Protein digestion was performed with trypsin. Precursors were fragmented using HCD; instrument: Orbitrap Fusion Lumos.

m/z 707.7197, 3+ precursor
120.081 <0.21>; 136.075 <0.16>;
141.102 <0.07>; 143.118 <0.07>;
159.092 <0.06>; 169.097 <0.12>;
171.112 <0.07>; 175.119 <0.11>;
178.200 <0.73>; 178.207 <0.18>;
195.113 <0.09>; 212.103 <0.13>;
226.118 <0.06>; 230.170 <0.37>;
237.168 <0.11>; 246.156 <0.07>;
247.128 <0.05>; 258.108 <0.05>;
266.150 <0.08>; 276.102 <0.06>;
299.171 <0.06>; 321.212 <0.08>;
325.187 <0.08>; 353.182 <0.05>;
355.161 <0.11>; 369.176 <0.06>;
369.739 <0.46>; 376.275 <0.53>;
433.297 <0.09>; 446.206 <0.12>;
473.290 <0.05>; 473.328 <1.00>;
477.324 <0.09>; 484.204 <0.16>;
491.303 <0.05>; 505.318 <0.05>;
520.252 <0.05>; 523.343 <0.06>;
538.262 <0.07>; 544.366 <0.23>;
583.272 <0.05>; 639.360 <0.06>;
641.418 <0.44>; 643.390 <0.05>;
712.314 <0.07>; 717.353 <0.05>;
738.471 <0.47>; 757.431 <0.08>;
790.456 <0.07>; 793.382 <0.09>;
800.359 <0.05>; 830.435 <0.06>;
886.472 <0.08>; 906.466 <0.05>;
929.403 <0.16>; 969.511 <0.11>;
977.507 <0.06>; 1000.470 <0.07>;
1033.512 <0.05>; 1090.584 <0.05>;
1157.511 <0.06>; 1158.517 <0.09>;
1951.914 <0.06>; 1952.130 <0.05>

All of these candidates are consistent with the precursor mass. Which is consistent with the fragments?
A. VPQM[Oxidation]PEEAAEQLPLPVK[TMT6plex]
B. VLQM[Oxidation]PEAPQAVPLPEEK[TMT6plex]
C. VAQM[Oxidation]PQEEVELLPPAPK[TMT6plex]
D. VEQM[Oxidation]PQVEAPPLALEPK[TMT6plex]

C - VAQM[Oxidation]PQEEVELLPPAPK[TMT6plex]. How many b and y ions match? 2 for A, 2 for B, 14 for C and 3 for D.

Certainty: 99%
What each peak is:
ion	m/z
y(2)	473.328
y(1)	376.275
y(5)	738.471
y(5) 2+	369.739
y(4)	641.418
cleaved tag	230.170
y(3)	544.366
internal-PQEE	484.204
b(8)	929.403
b(4)	446.206
internal-PA	169.097
y(2) 2+	237.168
internal-PQE	355.161
internal-PP	195.113
internal-PPA	266.150
y(4) 2+	321.212
internal-PA-CO	141.102
internal-PQEEVE	712.314
a(2)	143.118
b(2)	171.112
b(3)	299.171
b(10)	1157.511
internal-QM[Oxidation]	276.102
internal-PQ	226.118
b(7)	800.359
internal-QE	258.108
internal-PQEEV	583.272